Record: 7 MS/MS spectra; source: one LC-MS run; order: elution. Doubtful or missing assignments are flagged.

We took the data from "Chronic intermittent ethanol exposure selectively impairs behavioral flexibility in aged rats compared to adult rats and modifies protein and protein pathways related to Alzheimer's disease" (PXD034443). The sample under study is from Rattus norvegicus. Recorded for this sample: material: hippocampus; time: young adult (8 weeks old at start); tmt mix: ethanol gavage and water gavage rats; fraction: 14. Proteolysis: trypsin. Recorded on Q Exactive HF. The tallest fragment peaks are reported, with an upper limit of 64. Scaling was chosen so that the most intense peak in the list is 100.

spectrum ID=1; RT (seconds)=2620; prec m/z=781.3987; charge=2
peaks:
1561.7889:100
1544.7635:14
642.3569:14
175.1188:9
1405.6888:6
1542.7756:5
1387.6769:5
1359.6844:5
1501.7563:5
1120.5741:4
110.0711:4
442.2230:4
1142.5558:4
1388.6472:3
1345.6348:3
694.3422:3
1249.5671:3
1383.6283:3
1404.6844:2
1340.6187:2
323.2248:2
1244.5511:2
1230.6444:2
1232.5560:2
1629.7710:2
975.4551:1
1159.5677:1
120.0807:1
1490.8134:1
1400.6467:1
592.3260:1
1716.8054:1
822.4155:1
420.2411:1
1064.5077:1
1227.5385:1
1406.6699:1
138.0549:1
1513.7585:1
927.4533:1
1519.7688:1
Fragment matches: 175.1188 y1 +R; 822.4155 y7; 1120.5741 y10 +QVA; 442.2230 b1 +(+304.21)-D(+21.98); 1159.5677 b8; 1387.6769 b10 +VE; 1359.6844 a10; 1561.7889 prec; 120.0807 immonium F
Best candidate: (+304.21)-DQVANSAFVER plus a sodium ion in place of a proton (+21.982 Da), site not determined, 0.40

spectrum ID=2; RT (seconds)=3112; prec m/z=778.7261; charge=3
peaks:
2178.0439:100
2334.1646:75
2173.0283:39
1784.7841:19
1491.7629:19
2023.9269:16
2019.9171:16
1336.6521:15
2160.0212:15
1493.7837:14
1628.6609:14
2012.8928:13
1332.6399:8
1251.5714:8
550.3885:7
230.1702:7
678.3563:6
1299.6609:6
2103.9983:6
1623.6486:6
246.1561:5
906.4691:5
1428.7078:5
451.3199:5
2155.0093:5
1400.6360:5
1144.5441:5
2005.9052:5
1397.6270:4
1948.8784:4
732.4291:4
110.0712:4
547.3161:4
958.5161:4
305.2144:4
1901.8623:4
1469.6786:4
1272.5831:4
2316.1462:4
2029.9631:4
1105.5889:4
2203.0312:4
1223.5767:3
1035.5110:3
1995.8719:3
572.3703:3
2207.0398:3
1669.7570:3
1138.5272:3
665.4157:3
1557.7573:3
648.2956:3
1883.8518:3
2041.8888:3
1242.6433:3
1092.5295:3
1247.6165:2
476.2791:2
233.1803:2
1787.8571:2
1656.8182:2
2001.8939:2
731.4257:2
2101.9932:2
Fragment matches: -
Best candidate: not identified

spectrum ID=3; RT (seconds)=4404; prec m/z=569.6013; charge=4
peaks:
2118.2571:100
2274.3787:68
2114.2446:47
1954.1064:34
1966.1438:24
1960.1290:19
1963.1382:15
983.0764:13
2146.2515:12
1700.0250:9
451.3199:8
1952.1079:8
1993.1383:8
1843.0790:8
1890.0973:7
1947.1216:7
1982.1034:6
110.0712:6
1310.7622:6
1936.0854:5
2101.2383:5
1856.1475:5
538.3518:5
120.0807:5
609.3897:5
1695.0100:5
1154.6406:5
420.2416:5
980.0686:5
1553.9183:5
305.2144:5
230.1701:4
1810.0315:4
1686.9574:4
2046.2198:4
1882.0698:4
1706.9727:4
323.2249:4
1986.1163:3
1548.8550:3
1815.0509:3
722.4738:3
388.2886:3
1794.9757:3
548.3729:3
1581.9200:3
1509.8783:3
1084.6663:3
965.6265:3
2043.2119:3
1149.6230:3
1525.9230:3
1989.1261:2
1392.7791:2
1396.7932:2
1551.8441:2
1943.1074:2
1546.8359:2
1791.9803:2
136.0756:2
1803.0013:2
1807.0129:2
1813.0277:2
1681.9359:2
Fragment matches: 451.3199 y1 +K(+304.21); 538.3518 y2 +S; 609.3897 y3 +A; 722.4738 y4 +L; 1310.7622 y9; 1856.1475 y11 +LK(+304.21); 420.2416 b1 +(+304.21)-D; 965.6265 b3 +LK(+304.21); 1553.9183 b8; 1525.9230 a8; 305.2144 whole tag
Best candidate: (+304.21)-DLK(+304.21)PENLLLASK(+304.21) with a sodium ion in place of a proton (+21.982 Da) (unlocalised), 0.40

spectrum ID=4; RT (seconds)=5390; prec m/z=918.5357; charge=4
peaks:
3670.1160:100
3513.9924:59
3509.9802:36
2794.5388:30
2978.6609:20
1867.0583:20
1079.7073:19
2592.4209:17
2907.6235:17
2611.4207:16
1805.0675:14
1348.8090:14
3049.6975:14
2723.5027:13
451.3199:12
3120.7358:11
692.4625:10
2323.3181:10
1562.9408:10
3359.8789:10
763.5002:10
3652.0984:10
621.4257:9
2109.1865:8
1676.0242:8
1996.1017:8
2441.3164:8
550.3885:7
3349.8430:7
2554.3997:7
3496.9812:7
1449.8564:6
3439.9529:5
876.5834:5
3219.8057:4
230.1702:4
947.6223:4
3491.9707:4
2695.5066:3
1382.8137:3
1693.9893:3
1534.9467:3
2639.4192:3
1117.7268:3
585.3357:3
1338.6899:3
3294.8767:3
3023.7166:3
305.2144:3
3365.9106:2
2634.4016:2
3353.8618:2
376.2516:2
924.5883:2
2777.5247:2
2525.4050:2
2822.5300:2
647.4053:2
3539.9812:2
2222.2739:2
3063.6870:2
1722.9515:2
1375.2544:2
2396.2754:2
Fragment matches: -
Best candidate: no peptide assigned

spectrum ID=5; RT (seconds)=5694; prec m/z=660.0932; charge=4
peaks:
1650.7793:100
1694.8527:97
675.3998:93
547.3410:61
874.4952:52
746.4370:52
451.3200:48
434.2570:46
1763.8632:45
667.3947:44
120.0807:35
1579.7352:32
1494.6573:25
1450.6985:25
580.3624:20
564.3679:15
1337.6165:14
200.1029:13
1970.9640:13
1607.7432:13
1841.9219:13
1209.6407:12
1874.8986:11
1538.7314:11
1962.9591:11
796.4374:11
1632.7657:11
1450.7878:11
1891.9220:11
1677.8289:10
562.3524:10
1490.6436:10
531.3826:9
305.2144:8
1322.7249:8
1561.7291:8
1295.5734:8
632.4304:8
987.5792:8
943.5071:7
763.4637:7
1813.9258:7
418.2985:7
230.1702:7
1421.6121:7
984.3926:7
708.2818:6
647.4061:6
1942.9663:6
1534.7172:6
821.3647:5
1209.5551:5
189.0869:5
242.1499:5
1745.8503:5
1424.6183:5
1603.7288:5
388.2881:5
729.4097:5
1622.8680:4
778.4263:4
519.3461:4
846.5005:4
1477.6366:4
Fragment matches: 451.3200 y1 +K(+304.21); 580.3624 y2 +E; 667.3947 y3 +S; 796.4374 y4 +E; 943.5071 y5 +F; 1209.5551 y7 +ED(+21.98); 1337.6165 y8 +Q; 1450.6985 y9 +L; 1579.7352 y10 +E; 1650.7793 y11 +A; 1763.8632 y12 +I; 1891.9220 y13 +Q; 1962.9591 y14 +A; 434.2570 b1 +(+304.21)-E; 547.3410 b2 +L; 675.3998 b3 +Q; 746.4370 b4 +A; 874.4952 b5 +Q; 987.5792 b6 +I; 1694.8527 b12; 1841.9219 b13 +F; 1970.9640 b14 +E; 562.3524 y2-H2O; 778.4263 y4-H2O; 1561.7291 y10-H2O; 1632.7657 y11-H2O; 1745.8503 y12-H2O; 1874.8986 y13-NH3; 729.4097 b4-NH3; 1677.8289 b12-NH3; 519.3461 a2; 647.4061 a3; 846.5005 a5; 1813.9258 a13; 1942.9663 a14; 200.1029 QA internal; 242.1499 LQ internal; 120.0807 immonium F; 305.2144 whole tag
Best candidate: (+304.21)-ELQAQIAELQEDFESEK(+304.21) and a sodium ion in place of a proton (+21.982 Da), position not fixed by the fragments, 0.90

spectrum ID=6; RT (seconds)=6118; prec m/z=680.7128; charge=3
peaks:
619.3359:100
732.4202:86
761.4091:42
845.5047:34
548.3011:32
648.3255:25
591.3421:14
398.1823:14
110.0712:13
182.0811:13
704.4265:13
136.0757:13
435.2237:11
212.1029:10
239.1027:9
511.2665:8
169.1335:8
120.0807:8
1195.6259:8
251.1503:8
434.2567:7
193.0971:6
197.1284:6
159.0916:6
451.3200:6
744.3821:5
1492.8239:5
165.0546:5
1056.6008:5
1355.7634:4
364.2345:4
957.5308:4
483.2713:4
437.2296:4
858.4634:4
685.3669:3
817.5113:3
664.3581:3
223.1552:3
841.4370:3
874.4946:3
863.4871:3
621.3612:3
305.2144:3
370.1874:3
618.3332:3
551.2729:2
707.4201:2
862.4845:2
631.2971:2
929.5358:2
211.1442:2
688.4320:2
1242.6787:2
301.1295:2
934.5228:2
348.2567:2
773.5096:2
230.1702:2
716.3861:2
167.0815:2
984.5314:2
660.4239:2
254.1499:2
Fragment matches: 182.0811 y1 +Y; 239.1027 y2 +G; 435.2237 y4 +PV; 685.3669 y6 +HL; 984.5314 y8 +WL; 1195.6259 y10 +PN; 434.2567 b1 +(+304.21)-E; 548.3011 b2 +N; 619.3359 b3 +A; 732.4202 b4 +L; 845.5047 b5 +L; 1056.6008 b7 +PN; 1242.6787 b8 +W; 1355.7634 b9 +L; 1492.8239 b10 +H; 591.3421 a3; 704.4265 a4; 817.5113 a5; 169.1335 PV-CO internal; 197.1284 PV internal; 211.1442 LP internal; 212.1029 PN internal; 223.1552 LH-CO internal; 251.1503 LH internal; 254.1499 PVG internal; 301.1295 NW internal; 364.2345 LHL internal; 398.1823 PNW internal; 437.2296 WLH internal; 511.2665 LPNW internal; 551.2729 NWLH internal; 648.3255 PNWLH internal; 761.4091 PNWLHL internal; 110.0712 immonium H; 136.0757 immonium Y; 159.0916 immonium W; 305.2144 whole tag
Best candidate: (+304.21)-ENALLPNWLHLPVGY, 0.99
Calculated mass: 2039.1165 Da
Explained intensity: 86%
Order not shown by the fragments: P6-N7, P12-V13

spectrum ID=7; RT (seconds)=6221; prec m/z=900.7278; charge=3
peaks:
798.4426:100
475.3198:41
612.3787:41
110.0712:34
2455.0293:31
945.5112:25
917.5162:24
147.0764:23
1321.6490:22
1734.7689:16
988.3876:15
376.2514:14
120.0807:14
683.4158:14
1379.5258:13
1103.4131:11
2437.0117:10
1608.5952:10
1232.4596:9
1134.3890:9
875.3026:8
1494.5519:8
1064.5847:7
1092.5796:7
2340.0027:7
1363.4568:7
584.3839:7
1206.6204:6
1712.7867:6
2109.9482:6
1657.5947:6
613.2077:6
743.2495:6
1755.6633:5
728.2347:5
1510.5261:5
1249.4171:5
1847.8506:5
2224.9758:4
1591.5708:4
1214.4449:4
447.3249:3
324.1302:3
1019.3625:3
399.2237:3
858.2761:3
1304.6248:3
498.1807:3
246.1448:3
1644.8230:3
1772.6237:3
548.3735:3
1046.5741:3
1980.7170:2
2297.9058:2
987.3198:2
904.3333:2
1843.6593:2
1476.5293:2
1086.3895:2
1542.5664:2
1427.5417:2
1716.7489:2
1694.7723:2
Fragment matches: 147.0764 y1 +Q; 246.1448 y2 +V; 498.1807 y4 +DD(+21.98); 613.2077 y5 +D; 728.2347 y6 +D; 875.3026 y7 +F; 988.3876 y8 +L; 1103.4131 y9 +D; 1232.4596 y10 +E; 1379.5258 y11 +F; 1494.5519 y12 +D; 1608.5952 y13 +N; 1755.6633 y14 +F; 376.2514 b1 +(+304.21)-A; 475.3198 b2 +V; 612.3787 b3 +H; 683.4158 b4 +A; 798.4426 b5 +D; 945.5112 b6 +F; 1092.5796 b7 +F; 1206.6204 b8 +N; 1321.6490 b9 +D; 1712.7867 b12 +FED; 2455.0293 b18; 858.2761 y7-NH3; 1086.3895 y9-NH3; 1214.4449 y10-H2O; 1476.5293 y12-H2O; 1591.5708 y13-NH3; 1304.6248 b9-NH3; 1694.7723 b12-H2O; 2437.0117 b18-H2O; 447.3249 a2; 584.3839 a3; 917.5162 a6; 1064.5847 a7; 324.1302 HAD internal; 110.0712 immonium H; 120.0807 immonium F
Best candidate: (+304.21)-AVHADFFNDFEDLFDDDDVQ plus a sodium ion in place of a proton (+21.982 Da), site not determined, 0.90